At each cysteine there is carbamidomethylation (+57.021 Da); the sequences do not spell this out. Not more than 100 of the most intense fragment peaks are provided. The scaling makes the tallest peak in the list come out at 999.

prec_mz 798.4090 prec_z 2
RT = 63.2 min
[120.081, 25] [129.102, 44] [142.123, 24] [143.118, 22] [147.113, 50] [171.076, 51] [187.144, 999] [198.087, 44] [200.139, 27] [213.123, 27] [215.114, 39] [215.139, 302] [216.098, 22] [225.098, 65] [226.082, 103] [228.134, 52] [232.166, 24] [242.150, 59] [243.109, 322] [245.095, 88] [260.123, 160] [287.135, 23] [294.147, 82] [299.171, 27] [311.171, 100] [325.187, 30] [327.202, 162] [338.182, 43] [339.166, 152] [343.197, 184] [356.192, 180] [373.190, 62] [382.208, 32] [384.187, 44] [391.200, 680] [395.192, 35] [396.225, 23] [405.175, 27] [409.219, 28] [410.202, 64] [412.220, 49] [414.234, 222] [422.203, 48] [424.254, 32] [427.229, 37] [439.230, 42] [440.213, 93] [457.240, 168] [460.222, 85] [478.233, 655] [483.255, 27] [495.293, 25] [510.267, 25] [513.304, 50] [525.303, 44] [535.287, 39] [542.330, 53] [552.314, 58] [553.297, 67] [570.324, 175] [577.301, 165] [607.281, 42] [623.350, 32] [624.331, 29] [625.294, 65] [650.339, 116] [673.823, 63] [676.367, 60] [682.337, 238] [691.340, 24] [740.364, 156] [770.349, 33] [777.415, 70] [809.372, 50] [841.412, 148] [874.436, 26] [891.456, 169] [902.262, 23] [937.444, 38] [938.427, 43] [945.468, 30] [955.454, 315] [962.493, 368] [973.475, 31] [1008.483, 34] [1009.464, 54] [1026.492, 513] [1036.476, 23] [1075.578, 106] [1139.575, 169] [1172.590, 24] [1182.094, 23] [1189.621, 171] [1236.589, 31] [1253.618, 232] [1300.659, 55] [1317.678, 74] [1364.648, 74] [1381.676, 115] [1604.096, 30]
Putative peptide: TIQNLANTYVSPM[Oxidation]K
Confidence: 0.99
Molecular formula: C69H114N18O23S
Mass error: +0.6 ppm
Explained intensity: 81%
Bond coverage: 12 of 13
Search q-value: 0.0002
Source protein: HMG box-containing protein (A0A0F7SJB8)
Residues: 10-23
Organism: Phaffia rhodozyma
Observed mass: 1594.803 Da
Order taken from the database: T1-I2
Labelled peaks: 187.14 = a2 | 391.20 = y3 | 478.23 = y4 | 1026.49 = y9 | 962.49 = y9-CH4SO | 243.11 = internal QN | 955.45 = y8 | 215.14 = b2 | 682.34 = y12-H2O^2 | 1253.62 = y11 | 414.23 = y4-CH4SO | 343.20 = b3 | 356.19 = internal IQN | 570.32 = b5 | 1189.62 = y11-CH4SO | 1139.58 = y10 | 891.46 = y8-CH4SO | 457.24 = b4 | 577.30 = y5 | 327.20 = y3-CH4SO | 740.36 = y6 | 841.41 = y7 | 1381.68 = y12 | 1075.58 = y10-CH4SO | 440.21 = b4-NH3 | 245.10 = internal PM[Oxidation] | 460.22 = y4-H2O | 294.15 = y2 | 1364.65 = y12-NH3 | 1317.68 = y12-CH4SO | 777.42 = y7-CH4SO | 553.30 = b5-NH3 | 373.19 = y3-H2O | 676.37 = y6-CH4SO | 242.15 = internal IQ | 552.31 = b5-H2O | 1009.46 = y9-NH3 | 542.33 = a5 | 228.13 = internal NL | 513.30 = y5-CH4SO | 147.11 = y1 | 198.09 = internal NT-H2O | 129.10 = y1-H2O | 938.43 = y8-NH3 | 439.23 = b4-H2O | 215.11 = internal QN-CO | 937.44 = y8-H2O | 427.23 = internal QNLA | 1008.48 = y9-H2O | 623.35 = b6-H2O | 1236.59 = y11-NH3 | 325.19 = b3-H2O | 624.33 = b6-NH3 | 200.14 = internal NL-CO | 299.17 = internal NLA | 691.34 = y12^2 | 287.14 = internal ANT | 216.10 = internal NT

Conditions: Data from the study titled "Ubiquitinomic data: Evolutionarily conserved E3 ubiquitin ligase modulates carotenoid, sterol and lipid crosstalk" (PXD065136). The analysed material came from Phaffia rhodozyma. Sample details: strain: CBS 6938; genotype: wild type; material: cells; time: 12 h culture; extract: K-ε-GG ubiquitin remnant peptide enrichment. Digestion: trypsin. Instrument used: Q Exactive HF-X. Fragmentation used: HCD.